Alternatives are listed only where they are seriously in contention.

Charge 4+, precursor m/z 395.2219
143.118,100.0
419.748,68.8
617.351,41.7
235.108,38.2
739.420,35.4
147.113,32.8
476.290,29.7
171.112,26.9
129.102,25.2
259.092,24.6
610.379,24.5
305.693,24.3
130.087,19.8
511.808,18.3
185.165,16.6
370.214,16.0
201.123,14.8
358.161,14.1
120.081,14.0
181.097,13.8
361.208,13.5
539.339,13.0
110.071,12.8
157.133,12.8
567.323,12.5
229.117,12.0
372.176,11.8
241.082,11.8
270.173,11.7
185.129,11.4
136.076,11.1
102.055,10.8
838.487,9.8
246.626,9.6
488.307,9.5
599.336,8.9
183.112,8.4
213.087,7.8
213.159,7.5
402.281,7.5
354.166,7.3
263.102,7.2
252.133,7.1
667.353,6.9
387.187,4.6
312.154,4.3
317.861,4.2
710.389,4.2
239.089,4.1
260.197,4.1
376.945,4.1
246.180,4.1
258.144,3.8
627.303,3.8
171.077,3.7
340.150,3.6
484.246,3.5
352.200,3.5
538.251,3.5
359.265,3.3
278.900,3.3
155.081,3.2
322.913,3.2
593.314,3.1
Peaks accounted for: 102.055 -> a1 | 110.071 -> Imm-H | 129.102 -> y1-H2O | 130.087 -> y1-NH3 | 147.113 -> y1 | 157.133 -> AL-CO internal | 185.129 -> AL internal | 185.165 -> LV-CO internal | 201.123 -> EV-CO internal | 213.159 -> LV internal | 229.117 -> EV internal | 241.082 -> b2-H2O | 259.092 -> b2 | 270.173 -> y4++ | 305.693 -> y5++ | 317.861 -> y8+++ | 340.150 -> b3-H2O | 358.161 -> b3 | 361.208 -> y6-H2O++ | 370.214 -> y6++ | 402.281 -> y3 | 419.748 -> y7++ | 476.290 -> y8++ | 511.808 -> y9++ | 538.251 -> b5-H2O | 539.339 -> y4 | 610.379 -> y5 | 627.303 -> b6 | 739.420 -> y6 | 838.487 -> y7
Sequence: EEVPTALVEAHVRK
Confidence: 0.99
Not ruled out: none
PTMs: none
Mass error: +0.8 ppm
Share of listed intensity explained: 56%
Bonds covered: 10 of 13
From protein: SWI/SNF complex subunit SMARCC2 (SMARCC2, Q8TAQ2)
Taxon: Homo sapiens

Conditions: Sample source (organism): Homo sapiens. Conditions of this sample: material: colorectal tissue, microdissected cells (FFPE); clinical group: normal mucosa. Proteolytic enzyme: trypsin. The peptide ions were fragmented by HCD.